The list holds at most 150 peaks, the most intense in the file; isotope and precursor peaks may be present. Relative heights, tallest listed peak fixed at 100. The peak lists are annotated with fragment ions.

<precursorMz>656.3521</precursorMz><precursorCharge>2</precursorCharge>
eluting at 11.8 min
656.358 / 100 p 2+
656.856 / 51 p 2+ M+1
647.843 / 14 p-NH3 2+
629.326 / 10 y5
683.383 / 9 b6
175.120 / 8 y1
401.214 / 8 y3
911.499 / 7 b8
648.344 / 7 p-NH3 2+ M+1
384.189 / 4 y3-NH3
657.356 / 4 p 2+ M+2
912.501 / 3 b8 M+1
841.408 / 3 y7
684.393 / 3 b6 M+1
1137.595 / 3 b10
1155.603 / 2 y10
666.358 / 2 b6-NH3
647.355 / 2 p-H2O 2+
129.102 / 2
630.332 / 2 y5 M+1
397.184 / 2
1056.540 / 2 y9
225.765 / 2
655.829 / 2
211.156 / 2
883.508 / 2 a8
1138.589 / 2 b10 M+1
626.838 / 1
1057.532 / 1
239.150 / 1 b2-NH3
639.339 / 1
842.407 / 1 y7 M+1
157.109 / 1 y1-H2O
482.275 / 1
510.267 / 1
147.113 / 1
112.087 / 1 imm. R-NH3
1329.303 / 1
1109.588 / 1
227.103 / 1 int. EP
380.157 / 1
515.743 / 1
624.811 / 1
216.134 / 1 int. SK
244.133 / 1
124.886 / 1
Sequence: RVSKPDVEPER
Est. probability: 0.99
Calculated monoisotopic mass: 1310.6943 Da; Share of listed intensity explained: 92%; Backbone bonds with an ion: 6 of 10; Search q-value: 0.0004; Taxon: Triticum aestivum

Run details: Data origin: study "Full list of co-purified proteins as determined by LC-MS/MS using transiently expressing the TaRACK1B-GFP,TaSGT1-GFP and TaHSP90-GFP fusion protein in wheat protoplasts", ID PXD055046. Sample origin: Triticum aestivum. Digestion protease: trypsin. Ions fragmented via HCD.